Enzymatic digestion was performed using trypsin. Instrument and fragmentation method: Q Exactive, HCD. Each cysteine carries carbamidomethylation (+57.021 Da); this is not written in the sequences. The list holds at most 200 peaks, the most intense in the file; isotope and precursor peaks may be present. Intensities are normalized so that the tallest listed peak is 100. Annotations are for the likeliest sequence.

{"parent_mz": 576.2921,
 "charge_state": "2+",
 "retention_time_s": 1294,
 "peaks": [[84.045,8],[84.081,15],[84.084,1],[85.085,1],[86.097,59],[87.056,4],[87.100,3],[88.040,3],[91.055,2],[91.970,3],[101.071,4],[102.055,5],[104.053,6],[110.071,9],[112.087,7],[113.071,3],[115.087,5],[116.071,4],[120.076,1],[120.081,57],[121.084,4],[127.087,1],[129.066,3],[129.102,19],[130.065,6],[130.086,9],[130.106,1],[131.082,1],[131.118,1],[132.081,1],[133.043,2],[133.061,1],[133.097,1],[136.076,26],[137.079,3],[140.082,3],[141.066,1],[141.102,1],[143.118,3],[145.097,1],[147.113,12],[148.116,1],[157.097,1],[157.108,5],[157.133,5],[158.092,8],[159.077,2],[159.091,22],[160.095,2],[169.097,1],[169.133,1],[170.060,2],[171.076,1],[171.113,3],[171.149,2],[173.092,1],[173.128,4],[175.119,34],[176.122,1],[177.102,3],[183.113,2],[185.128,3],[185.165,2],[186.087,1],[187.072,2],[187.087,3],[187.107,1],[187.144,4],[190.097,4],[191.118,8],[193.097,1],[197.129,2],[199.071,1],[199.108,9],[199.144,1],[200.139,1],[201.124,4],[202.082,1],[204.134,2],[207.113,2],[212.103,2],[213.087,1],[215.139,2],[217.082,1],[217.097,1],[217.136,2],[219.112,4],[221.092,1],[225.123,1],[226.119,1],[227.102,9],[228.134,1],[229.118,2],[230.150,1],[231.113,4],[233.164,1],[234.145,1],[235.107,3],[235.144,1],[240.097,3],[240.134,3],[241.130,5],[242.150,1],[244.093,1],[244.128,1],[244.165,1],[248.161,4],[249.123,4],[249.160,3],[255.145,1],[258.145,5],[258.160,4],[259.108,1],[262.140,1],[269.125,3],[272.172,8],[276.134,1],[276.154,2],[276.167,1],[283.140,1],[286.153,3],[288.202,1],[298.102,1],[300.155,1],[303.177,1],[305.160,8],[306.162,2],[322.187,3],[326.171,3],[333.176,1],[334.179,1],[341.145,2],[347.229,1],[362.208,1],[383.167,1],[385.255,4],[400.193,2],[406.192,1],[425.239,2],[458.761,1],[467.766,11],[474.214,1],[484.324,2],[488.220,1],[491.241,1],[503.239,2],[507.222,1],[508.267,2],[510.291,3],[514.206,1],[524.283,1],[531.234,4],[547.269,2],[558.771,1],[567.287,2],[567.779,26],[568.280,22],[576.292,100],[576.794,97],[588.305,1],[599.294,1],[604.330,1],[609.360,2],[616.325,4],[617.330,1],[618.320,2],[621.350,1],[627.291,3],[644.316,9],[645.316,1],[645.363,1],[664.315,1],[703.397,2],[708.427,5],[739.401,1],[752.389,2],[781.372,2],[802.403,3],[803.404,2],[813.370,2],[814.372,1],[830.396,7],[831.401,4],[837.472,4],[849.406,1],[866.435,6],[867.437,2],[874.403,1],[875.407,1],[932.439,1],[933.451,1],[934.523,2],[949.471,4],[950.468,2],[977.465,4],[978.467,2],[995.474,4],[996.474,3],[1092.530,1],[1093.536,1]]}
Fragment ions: p++ 576.292 | p++ isotope 576.794 | imm. L/I 86.097 | imm. F 120.081 | y1 175.119 | p-NH3++ 567.779 | imm. W 159.091 | p-NH3++ isotope 568.280 | b5 644.316 | y2-NH3 305.160 | imm. E-H2O 84.045 | y1-NH3 158.092 | imm. R-NH3 112.087 | b6 830.396 | y6 866.435 | imm. M 104.053 | imm. E 102.055 | y1-H2O 157.108 | a7 949.471 | y7 995.474 | a5 616.325 | imm. F isotope 121.084 | b6 isotope 831.401 | imm. N 87.056 | b7 977.465 | a2 258.160 | b4 531.234 | b2 286.153 | y7 isotope 996.474 | a6 802.403 | b5-NH3 627.291 | imm. L/I isotope 87.100 | y2 322.187 | b2-NH3 269.125 | a4 503.239 | imm. W isotope 160.095 | y2-NH3 isotope 306.162 | b3 400.193 | a7 isotope 950.468 | b7 isotope 978.467 | a6 isotope 803.404 | y6 isotope 867.437 | p-H2O++ 567.287 | y5 752.389 | y3 508.267 | b6-NH3 813.370 | b5 isotope 645.316 | y3-NH3 491.241 | y4 621.350 | b3-NH3 383.167 | b4-NH3 514.206 | a5 isotope 617.330 | y4-NH3 604.330 | internal EN 244.093 | y1 isotope 176.122 | b6-NH3 isotope 814.372 | y6-NH3 849.406 | internal ENML 488.220
Sequence: RENMLWFR (99%)
Mods: none | Precursor error: -0.8 ppm | Bond coverage: 7 of 7 | Precursor neutral mass: 1150.570 Da